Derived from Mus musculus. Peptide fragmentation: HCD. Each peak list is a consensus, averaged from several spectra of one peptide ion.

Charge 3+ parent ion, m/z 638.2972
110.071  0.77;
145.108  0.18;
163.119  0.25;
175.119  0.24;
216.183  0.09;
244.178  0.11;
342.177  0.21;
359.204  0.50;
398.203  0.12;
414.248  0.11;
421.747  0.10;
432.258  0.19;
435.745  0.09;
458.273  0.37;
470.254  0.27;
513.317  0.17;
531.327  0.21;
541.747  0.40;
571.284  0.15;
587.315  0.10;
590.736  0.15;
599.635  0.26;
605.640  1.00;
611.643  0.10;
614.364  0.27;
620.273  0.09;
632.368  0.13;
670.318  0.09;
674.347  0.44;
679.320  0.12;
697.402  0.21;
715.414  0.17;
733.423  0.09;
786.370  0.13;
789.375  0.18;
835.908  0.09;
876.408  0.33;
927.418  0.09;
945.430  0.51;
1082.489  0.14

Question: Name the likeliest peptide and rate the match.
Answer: {"[iTRAQ4plex]-VSTVTTHS[Phospho]SDSEVPSR": "98%"}

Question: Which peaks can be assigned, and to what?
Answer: imm H (110.071), tag ion (145.108), y(1) (175.119), a(1) (216.183), b(1) (244.178), y(3)-NH3 (342.177), y(3) (359.204), b(3)-H2O (414.248), b(3) (432.258), b(7)++ (435.745), y(4) (458.273), b(8)-H3PO4++ (470.254), b(4)-H2O (513.317), b(4) (531.327), y(10)-H3PO4++ (541.747), b(10)-H3PO4++ (571.284), y(5) (587.315), y(10)++ (590.736), prec-H3PO4+++ (605.640), b(5)-H2O (614.364), b(10)++ (620.273), y(6) (674.347), b(12)-H3PO4++ (679.320), b(6)-H2O (715.414), b(6) (733.423), y(15)-H3PO4++ (786.370), y(7) (789.375), y(8) (876.408), y(9)-H3PO4 (945.430), y(10)-H3PO4 (1082.489)

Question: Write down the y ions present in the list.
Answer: y1, y3, y4, y5, y6, y7, y8 and y10.